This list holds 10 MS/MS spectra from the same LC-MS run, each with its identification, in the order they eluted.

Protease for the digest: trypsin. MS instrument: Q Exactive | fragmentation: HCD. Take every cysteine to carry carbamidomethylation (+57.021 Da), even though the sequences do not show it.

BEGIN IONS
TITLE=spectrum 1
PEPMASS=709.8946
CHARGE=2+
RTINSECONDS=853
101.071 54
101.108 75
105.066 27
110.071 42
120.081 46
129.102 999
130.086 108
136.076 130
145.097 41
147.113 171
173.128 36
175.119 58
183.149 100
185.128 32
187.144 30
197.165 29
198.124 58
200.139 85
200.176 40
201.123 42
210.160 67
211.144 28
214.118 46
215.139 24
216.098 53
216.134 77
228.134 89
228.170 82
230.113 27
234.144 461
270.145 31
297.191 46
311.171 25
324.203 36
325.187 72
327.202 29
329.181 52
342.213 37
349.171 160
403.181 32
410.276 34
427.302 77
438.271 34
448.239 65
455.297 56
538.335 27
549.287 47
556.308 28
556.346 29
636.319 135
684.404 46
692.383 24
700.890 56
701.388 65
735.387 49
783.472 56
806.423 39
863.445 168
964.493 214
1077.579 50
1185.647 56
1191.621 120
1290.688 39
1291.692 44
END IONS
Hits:
1. KVNLTGAVSTVDSK: firm
Modifications: none
Elemental formula: C60H107N17O22
Bonds covered: 13 of 13
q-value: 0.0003
Peak assignments: {"y1": 147.113, "y2": 234.144, "y3": 349.171, "y4": 448.239, "y5": 549.287, "y6": 636.319, "y7": 735.387, "y8": 806.423, "y9": 863.445, "y10": 964.493, "y11": 1077.579, "y12": 1191.621, "y13": 1290.688, "b2": 228.170, "b3": 342.213, "b4": 455.297, "b5": 556.346, "b7": 684.404, "b8": 783.472, "b12": 1185.647, "y1-H2O": 129.102, "y1-NH3": 130.086, "y2-H2O": 216.134, "b2-H2O": 210.160, "b2-NH3": 211.144, "b3-H2O": 324.203, "b3-NH3": 325.187, "b4-NH3": 438.271, "b5-H2O": 538.335, "a1": 101.108, "a2": 200.176, "a4": 427.302, "precursor-H2O(2+)": 700.890, "precursor-NH3(2+)": 701.388, "internal TV-CO": 173.128, "internal LT-CO": 187.144, "internal NL-CO": 200.139, "internal TV": 201.123, "internal VN": 214.118, "internal LT": 215.139, "internal NL": 228.134, "internal TGA": 230.113, "internal NLT-H2O": 311.171, "internal VNL": 327.202, "internal NLT": 329.181, "internal STVD": 403.181, "y13+i": 1291.692}

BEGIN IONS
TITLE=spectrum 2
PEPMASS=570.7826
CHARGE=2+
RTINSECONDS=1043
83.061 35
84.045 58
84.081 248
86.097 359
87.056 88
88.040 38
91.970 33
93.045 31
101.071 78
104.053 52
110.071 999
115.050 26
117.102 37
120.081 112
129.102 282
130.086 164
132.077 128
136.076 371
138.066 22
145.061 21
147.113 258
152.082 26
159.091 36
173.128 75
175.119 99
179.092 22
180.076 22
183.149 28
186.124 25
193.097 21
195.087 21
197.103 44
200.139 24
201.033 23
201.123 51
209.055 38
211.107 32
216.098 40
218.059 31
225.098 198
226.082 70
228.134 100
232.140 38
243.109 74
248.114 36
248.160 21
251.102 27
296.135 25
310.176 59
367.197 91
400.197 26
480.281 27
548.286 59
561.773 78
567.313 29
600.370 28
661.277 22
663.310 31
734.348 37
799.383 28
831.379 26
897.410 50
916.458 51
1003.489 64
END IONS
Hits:
1. HSAMFSLGYK: firm
Modifications: none
Elemental formula: C52H77N13O14S
Bonds covered: 8 of 9
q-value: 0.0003
Peak assignments: {"y1": 147.113, "y2": 310.176, "y3": 367.197, "y4": 480.281, "y5": 567.313, "y8": 916.458, "y9": 1003.489, "b2": 225.098, "b3": 296.135, "b6": 661.277, "b8": 831.379, "y1-H2O": 129.102, "y1-NH3": 130.086, "a2": 197.103, "precursor-H2O(2+)": 561.773, "internal SL-CO": 173.128, "internal SL": 201.123, "Imm-K-NH3": 84.081, "Imm-L/I": 86.097, "Imm-M": 104.053, "Imm-H": 110.071, "Imm-F": 120.081, "Imm-Y": 136.076}

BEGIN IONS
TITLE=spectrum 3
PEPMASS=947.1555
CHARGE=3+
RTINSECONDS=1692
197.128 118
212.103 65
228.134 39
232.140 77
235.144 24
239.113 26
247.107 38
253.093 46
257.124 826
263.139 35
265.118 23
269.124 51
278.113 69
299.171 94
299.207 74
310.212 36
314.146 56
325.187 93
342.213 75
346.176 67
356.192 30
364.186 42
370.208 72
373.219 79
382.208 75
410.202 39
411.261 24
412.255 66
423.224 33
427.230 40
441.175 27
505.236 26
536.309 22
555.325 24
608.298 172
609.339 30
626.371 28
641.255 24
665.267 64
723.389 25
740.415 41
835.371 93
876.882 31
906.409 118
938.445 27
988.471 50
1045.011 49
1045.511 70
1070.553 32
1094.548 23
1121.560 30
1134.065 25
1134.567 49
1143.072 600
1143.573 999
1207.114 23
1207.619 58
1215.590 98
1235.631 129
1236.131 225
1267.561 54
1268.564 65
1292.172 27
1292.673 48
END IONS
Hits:
1. ANALGKPVITATQMLDSMQENPRPTR: good
Modifications: none
Elemental formula: C119H203N37O39S2
Bonds covered: 11 of 25
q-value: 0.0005
Peak assignments: {"y3": 373.219, "y5": 626.371, "y6": 740.415, "y10": 1215.590, "y10(2+)": 608.298, "y17(2+)": 988.471, "y18(2+)": 1045.011, "y19(2+)": 1094.548, "y20(2+)": 1143.072, "y21(2+)": 1207.114, "y22(2+)": 1235.631, "y23(2+)": 1292.172, "b3": 257.124, "b4": 370.208, "b5": 427.230, "b6": 555.325, "y3-NH3": 356.192, "y6-NH3": 723.389, "y20-H2O(2+)": 1134.065, "y20-NH3(2+)": 1134.567, "b3-H2O": 239.113, "b5-NH3": 410.202, "a4": 342.213, "internal PV": 197.128, "internal NP": 212.103, "internal NAL": 299.171, "internal LGK": 299.207, "internal PVI": 310.212, "internal PVIT": 411.261, "y18(2+)+i": 1045.511, "y20(2+)+i": 1143.573, "y21(2+)+i": 1207.619, "y22(2+)+i": 1236.131, "y23(2+)+i": 1292.673}

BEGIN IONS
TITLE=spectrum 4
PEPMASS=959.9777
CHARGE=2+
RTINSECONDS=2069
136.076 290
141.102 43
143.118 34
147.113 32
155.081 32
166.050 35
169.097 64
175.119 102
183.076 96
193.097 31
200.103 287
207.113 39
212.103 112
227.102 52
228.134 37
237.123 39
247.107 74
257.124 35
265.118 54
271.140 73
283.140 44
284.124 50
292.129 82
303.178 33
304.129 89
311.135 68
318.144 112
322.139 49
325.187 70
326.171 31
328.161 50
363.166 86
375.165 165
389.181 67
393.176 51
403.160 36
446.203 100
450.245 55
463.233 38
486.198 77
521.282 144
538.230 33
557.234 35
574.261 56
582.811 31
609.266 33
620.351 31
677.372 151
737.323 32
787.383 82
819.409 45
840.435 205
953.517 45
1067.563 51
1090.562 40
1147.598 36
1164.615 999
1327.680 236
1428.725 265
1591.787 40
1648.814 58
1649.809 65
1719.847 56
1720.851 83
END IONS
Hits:
1. AQAGYTYPNIYGVAFQR: firm
Modifications: none
Elemental formula: C89H127N23O25
Bonds covered: 15 of 16
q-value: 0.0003
Peak assignments: {"y1": 175.119, "y2": 303.178, "y3": 450.245, "y4": 521.282, "y5": 620.351, "y6": 677.372, "y7": 840.435, "y8": 953.517, "y9": 1067.563, "y10": 1164.615, "y10(2+)": 582.811, "y11": 1327.680, "y12": 1428.725, "y13": 1591.787, "y14": 1648.814, "y15": 1719.847, "b2": 200.103, "b3": 271.140, "b4": 328.161, "y10-NH3": 1147.598, "b2-NH3": 183.076, "b4-NH3": 311.135, "b6-H2O": 574.261, "b7-H2O": 737.323, "internal PN": 212.103, "internal NI": 228.134, "internal YT-CO": 237.123, "internal YT-H2O": 247.107, "internal QAG": 257.124, "internal YT": 265.118, "internal AGY": 292.129, "internal GYT-H2O": 304.129, "internal GYT": 322.139, "internal PNI": 325.187, "internal YPN": 375.165, "internal AGYT": 393.176, "Imm-Y": 136.076, "y14+i": 1649.809, "y15+i": 1720.851}

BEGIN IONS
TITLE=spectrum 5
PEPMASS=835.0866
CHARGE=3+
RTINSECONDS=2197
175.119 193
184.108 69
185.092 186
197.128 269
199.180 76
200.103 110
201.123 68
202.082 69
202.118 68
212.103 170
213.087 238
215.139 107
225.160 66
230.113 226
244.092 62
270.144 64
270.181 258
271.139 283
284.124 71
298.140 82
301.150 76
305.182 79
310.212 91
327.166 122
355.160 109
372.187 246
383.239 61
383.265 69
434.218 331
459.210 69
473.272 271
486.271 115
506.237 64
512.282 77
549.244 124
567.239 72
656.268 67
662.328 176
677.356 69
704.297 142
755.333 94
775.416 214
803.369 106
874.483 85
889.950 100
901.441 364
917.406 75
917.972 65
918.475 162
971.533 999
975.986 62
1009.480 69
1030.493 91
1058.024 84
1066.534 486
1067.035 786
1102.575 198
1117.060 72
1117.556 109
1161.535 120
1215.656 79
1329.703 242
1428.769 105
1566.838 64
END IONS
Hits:
1. AAQTPAEGPDHVNLMPVILDCVR: firm
Modifications: only the fixed ones
Elemental formula: C107H175N31O34S2
Bonds covered: 14 of 22
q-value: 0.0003
Peak assignments: {"y1": 175.119, "y3": 434.218, "y4": 549.244, "y5": 662.328, "y6": 775.416, "y7": 874.483, "y8": 971.533, "y8(2+)": 486.271, "y9": 1102.575, "y10": 1215.656, "y11": 1329.703, "y12": 1428.769, "y16(2+)": 917.972, "y19(2+)": 1066.534, "y20(2+)": 1117.060, "b3": 271.139, "b4": 372.187, "y19-NH3(2+)": 1058.024, "b4-NH3": 355.160, "internal PD-CO": 185.092, "internal PV": 197.128, "internal AQ": 200.103, "internal QT-CO": 202.118, "internal QT-H2O": 212.103, "internal PD": 213.087, "internal QT": 230.113, "internal TPA": 270.144, "internal EGP": 284.124, "internal PAE": 298.140, "internal AQT": 301.150, "internal PVI": 310.212, "internal QTP": 327.166, "internal PAEGPD": 567.239, "y19(2+)+i": 1067.035, "y20(2+)+i": 1117.556}

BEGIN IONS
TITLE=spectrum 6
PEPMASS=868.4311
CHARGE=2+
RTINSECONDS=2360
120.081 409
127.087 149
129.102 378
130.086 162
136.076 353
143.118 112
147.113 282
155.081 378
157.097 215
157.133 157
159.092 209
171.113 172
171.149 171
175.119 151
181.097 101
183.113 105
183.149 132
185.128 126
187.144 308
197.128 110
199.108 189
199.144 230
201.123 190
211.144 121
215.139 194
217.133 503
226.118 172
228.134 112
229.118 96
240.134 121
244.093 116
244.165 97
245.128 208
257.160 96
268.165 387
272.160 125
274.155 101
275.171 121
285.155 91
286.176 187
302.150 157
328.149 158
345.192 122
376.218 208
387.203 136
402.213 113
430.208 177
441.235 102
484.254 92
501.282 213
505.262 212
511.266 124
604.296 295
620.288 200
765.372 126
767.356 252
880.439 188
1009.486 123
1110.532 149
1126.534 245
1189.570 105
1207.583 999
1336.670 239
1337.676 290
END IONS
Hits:
1. VGAGPFPTELFDETGAK: firm
Modifications: none
Elemental formula: C79H118N18O26
Bonds covered: 13 of 16
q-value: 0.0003
Peak assignments: {"y1": 147.113, "y3": 275.171, "y4": 376.218, "y5": 505.262, "y6": 620.288, "y7": 767.356, "y8": 880.439, "y9": 1009.486, "y10": 1110.532, "y11": 1207.583, "y11(2+)": 604.296, "b2": 157.097, "b3": 228.134, "b4": 285.155, "y1-NH3": 130.086, "y2-NH3": 201.123, "y3-H2O": 257.160, "y11-H2O": 1189.570, "b6-H2O": 511.266, "a2": 129.102, "internal AGP": 226.118, "internal GPF": 302.150, "internal PTE": 328.149, "internal PTEL": 441.235, "Imm-F": 120.081}

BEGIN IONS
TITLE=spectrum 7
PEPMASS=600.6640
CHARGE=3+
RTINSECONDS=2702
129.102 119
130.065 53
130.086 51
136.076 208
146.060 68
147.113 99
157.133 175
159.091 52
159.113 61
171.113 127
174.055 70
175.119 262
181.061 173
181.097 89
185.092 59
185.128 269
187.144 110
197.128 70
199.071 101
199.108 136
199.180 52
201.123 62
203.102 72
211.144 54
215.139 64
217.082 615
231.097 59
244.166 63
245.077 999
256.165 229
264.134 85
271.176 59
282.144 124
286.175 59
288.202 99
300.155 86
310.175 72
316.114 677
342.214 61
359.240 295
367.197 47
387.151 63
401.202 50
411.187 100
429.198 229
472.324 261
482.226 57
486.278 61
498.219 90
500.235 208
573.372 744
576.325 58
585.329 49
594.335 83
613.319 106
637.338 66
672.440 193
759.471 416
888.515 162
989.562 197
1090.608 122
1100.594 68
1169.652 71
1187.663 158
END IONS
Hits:
1. DEALALPTTESVTIALR: firm
Modifications: none
Elemental formula: C78H134N20O28
Bonds covered: 15 of 16
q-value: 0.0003
Peak assignments: {"y1": 175.119, "y2": 288.202, "y3": 359.240, "y4": 472.324, "y5": 573.372, "y6": 672.440, "y7": 759.471, "y8": 888.515, "y9": 989.562, "y10": 1090.608, "y11": 1187.663, "y11(2+)": 594.335, "b2": 245.077, "b3": 316.114, "b4": 429.198, "b5": 500.235, "b6": 613.319, "y2-NH3": 271.176, "y3-NH3": 342.214, "y9-H2O(2+)": 486.278, "y11-H2O": 1169.652, "y11-H2O(2+)": 585.329, "b4-H2O": 411.187, "b5-H2O": 482.226, "a2": 217.082, "a4": 401.202, "internal AL-CO": 157.133, "internal PT-CO": 171.113, "internal PT-H2O": 181.097, "internal TT-H2O": 185.092, "internal AL": 185.128, "internal TI-CO": 187.144, "internal TI-H2O": 197.128, "internal PT": 199.108, "internal VT": 201.123, "internal TT": 203.102, "internal LP": 211.144, "internal TI": 215.139, "internal TE": 231.097, "internal ALA": 256.165, "internal PTT-H2O": 282.144, "internal TIA": 286.175, "internal PTT": 300.155}

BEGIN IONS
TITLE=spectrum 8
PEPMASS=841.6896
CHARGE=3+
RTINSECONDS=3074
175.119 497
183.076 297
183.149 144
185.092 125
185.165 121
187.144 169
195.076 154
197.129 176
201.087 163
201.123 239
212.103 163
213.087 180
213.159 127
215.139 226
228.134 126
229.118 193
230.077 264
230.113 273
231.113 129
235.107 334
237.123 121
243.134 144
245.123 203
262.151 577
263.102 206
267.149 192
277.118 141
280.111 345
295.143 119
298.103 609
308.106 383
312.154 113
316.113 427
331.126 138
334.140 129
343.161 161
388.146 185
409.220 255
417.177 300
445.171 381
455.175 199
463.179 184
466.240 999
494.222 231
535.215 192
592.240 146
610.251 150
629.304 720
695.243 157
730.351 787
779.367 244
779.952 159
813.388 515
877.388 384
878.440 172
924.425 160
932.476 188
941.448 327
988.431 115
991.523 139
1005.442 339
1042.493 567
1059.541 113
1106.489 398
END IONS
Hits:
1. EADFFCFGTNDLTQM(ox)TYGFSR: firm
Modifications: oxidation on M15
Elemental formula: C111H155N27O37S2
Bonds covered: 13 of 20
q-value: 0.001
Peak assignments: {"y1": 175.119, "y2": 262.151, "y3": 409.220, "y4": 466.240, "y5": 629.304, "y6": 730.351, "y7": 877.388, "y8": 1005.442, "y9": 1106.489, "b2": 201.087, "b3": 316.113, "b4": 463.179, "b5": 610.251, "y2-NH3": 245.123, "y7-CH4SO": 813.388, "y8-CH4SO": 941.448, "y8-H2O(2+)": 494.222, "y9-CH4SO": 1042.493, "b2-H2O": 183.076, "b3-H2O": 298.103, "b4-H2O": 445.171, "b5-H2O": 592.240, "internal LT-CO": 187.144, "internal LT-H2O": 197.129, "internal DL-CO": 201.123, "internal TQ-H2O": 212.103, "internal LT": 215.139, "internal DL": 229.118, "internal ND": 230.077, "internal TQ": 230.113, "internal FS": 235.107, "internal DF": 263.102, "internal FF-CO": 267.149, "internal FC-CO": 280.111, "internal FF": 295.143, "internal FC": 308.106, "internal TND": 331.126, "internal ADF": 334.140, "internal NDL": 343.161, "internal GTND": 388.146, "internal FFC": 455.175}

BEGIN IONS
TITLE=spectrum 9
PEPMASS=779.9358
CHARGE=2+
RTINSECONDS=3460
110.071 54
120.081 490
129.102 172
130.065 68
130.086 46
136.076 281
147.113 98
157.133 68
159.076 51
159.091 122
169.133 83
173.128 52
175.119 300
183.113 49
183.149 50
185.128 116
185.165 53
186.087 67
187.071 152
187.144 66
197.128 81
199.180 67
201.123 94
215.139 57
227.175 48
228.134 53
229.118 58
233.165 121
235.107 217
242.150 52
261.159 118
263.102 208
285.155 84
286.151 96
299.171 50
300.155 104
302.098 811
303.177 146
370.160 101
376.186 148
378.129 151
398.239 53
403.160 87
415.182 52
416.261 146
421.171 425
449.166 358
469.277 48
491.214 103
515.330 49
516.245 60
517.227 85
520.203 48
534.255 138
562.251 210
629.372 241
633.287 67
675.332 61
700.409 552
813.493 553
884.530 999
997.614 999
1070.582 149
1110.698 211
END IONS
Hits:
1. ADDFIIAIANVIQR: firm
Modifications: none
Elemental formula: C70H115N19O21
Bonds covered: 12 of 13
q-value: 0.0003
Peak assignments: {"y1": 175.119, "y2": 303.177, "y3": 416.261, "y4": 515.330, "y5": 629.372, "y6": 700.409, "y7": 813.493, "y8": 884.530, "y9": 997.614, "y10": 1110.698, "b2": 187.071, "b3": 302.098, "b4": 449.166, "b5": 562.251, "b6": 675.332, "y2-NH3": 286.151, "a2": 159.076, "a4": 421.171, "a5": 534.255, "internal IA-CO": 157.133, "internal IA": 185.128, "internal AN": 186.087, "internal II-CO": 199.180, "internal II": 227.175, "internal FI-CO": 233.165, "internal DF-CO": 235.107, "internal IQ": 242.150, "internal FI": 261.159, "internal DF": 263.102, "internal ANV": 285.155, "internal IAN": 299.171, "internal DFI": 376.186, "internal DDF": 378.129, "internal IANV": 398.239, "internal DDFI": 491.214, "Imm-F": 120.081}

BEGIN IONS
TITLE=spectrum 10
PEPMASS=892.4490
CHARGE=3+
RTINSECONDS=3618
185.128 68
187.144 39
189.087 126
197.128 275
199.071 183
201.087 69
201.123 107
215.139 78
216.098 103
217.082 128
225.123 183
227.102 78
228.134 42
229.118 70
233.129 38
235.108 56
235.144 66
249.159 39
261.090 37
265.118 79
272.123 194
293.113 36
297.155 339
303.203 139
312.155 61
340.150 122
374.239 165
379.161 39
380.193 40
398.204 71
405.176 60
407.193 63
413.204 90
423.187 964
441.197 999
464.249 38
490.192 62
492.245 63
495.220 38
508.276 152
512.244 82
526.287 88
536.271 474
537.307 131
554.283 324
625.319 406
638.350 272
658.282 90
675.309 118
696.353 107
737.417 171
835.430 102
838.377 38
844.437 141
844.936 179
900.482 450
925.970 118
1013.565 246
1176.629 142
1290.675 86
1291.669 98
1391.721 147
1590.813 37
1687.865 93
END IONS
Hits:
1. (pyro)-QIDTLAAEYPAQTNYLYVTYAGVK: firm
Modifications: cyclisation to pyroglutamate on the N-terminus
Elemental formula: C124H183N27O39
Bonds covered: 19 of 23
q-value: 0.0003
Peak assignments: {"y3": 303.203, "y4": 374.239, "y5": 537.307, "y6": 638.350, "y7": 737.417, "y8": 900.482, "y9": 1013.565, "y10": 1176.629, "y11": 1290.675, "y12": 1391.721, "y14": 1590.813, "y15": 1687.865, "y15(2+)": 844.437, "y16(2+)": 925.970, "b2": 225.123, "b3": 340.150, "b4": 441.197, "b5": 554.283, "b6": 625.319, "b7": 696.353, "y15-H2O(2+)": 835.430, "b4-H2O": 423.187, "b5-H2O": 536.271, "a2": 197.128, "a3": 312.155, "a4": 413.204, "a5": 526.287, "internal LA": 185.128, "internal TL-CO": 187.144, "internal DT-CO": 189.087, "internal DT-H2O": 199.071, "internal AE": 201.087, "internal VT": 201.123, "internal TL": 215.139, "internal TN": 216.098, "internal DT": 217.082, "internal AGV": 228.134, "internal ID": 229.118, "internal YA": 235.108, "internal TY": 265.118, "internal AAE": 272.123, "internal EY": 293.113, "internal PAQ": 297.155, "internal TNY": 379.161, "internal PAQT": 398.204, "internal TNYL": 492.245, "internal PAQTN": 512.244, "internal PAQTNY": 675.309, "y15(2+)+i": 844.936, "y11+i": 1291.669}